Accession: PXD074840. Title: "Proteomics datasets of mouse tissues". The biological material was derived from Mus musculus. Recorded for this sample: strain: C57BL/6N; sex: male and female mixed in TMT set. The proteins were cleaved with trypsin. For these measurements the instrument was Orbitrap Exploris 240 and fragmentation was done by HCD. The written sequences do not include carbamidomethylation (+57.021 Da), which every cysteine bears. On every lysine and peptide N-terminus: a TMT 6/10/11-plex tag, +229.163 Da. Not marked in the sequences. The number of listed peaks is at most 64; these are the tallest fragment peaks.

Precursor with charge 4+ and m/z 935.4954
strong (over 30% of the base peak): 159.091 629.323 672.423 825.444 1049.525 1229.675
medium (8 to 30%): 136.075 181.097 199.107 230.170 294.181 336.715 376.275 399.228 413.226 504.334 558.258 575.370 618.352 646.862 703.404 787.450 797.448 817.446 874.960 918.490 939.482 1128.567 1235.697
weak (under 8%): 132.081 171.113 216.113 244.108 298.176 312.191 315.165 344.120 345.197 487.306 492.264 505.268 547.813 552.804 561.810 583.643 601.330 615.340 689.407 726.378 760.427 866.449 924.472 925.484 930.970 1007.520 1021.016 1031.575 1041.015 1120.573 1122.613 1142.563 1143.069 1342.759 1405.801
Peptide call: DFHPVPSIIGINNDEYGWILPTIMDPAQK
Conf.: 99%
Chemical formula: C167[13C]8H266N38[15N]2O48S
Cleavages seen: 26 of 28
Protein: Pyrethroid hydrolase Ces2e (Ces2e, Q8BK48)
Organism: Mus musculus
Measured neutral mass: 3737.952 Da
Residues the ladder does not order: P6-S7, P21-T22
Labelled peaks:
immonium Y: 136.075
immonium W: 159.091
IG internal: 171.113
PT-H2O internal: 181.097
PT internal: 199.107
GW-CO internal: 216.113
tag ion: 230.170
GW internal: 244.108
PVP internal: 294.181
PSI internal: 298.176
LPT internal: 312.191
b3²⁺: 315.165
y4²⁺: 336.715
NND internal: 344.120
b1: 345.197
y1: 376.275
b5²⁺: 413.226
y2-NH3: 487.306
b2: 492.264
y2: 504.334
b7²⁺: 505.268
b8-H2O²⁺: 552.804
PTIMD internal: 558.258
b8²⁺: 561.810
y3: 575.370
a3: 601.330
y9²⁺: 615.340
b9²⁺: 618.352
b3: 629.323
b10²⁺: 646.862
y4: 672.423
b11²⁺: 703.404
b4: 726.378
b12²⁺: 760.427
y5: 787.450
a5: 797.448
b13²⁺: 817.446
b5: 825.444
b14-NH3²⁺: 866.449
b14²⁺: 874.960
y6: 918.490
b15-NH3²⁺: 930.970
b15²⁺: 939.482
b16²⁺: 1021.016
y7: 1031.575
b17-NH3²⁺: 1041.015
b17²⁺: 1049.525
b8: 1122.613
b18²⁺: 1142.563
b18²⁺ iso1: 1143.069
y9: 1229.675
b9: 1235.697
y10: 1342.759
b11: 1405.801